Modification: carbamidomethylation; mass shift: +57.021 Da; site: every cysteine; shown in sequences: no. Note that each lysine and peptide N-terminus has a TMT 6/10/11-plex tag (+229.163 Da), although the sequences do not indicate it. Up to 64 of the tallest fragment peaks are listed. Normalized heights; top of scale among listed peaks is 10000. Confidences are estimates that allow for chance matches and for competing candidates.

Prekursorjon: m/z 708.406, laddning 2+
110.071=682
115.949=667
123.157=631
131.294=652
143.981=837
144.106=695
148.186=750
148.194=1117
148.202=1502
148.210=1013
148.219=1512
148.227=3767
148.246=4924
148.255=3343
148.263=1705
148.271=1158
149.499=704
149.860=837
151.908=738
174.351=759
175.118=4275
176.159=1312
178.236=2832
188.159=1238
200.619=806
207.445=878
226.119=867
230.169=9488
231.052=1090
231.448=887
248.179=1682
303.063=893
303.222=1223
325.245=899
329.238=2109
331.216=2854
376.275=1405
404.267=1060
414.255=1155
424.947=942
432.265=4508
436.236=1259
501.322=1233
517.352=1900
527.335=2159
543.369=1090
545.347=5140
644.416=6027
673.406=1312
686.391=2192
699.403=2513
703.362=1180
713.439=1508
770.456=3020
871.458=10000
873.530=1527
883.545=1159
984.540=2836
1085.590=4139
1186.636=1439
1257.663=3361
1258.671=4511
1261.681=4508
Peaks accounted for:
| m/z | ion |
|---|---|
| 175.118 | y1 +R |
| 703.362 | y7 |
| 871.458 | y9 +PA |
| 436.236 | y9^2 |
| 984.540 | y10 +L |
| 1085.590 | y11 +T |
| 331.216 | b1 +T |
| 432.265 | b2 +T |
| 545.347 | b3 +L |
| 713.439 | b5 +PA |
| 770.456 | b6 +G |
| 883.545 | b7 +L |
| 414.255 | b2-18 |
| 527.335 | b3-18 |
| 303.222 | a1 |
| 404.267 | a2 |
| 517.352 | a3 |
| 699.403 | precursor-18^2 |
| 226.119 | internal PAG |
| 230.169 | whole tag |
Call: TTLPAGLSAAER, probability 99%
Modifications: only the fixed ones
Monoisotopic mass: 1414.7983 Da
Explained intensity: 46%
Cleavages seen: 7 of 11
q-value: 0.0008
Order not shown by the fragments: P4-A5, S8-E11

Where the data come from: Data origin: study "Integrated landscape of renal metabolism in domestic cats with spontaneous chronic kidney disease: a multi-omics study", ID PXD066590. This one is from Felis catus. Sample details: material: kidney cortex. Protease for the digest: trypsin. Tandem mass spectra were obtained on Orbitrap Fusion Lumos.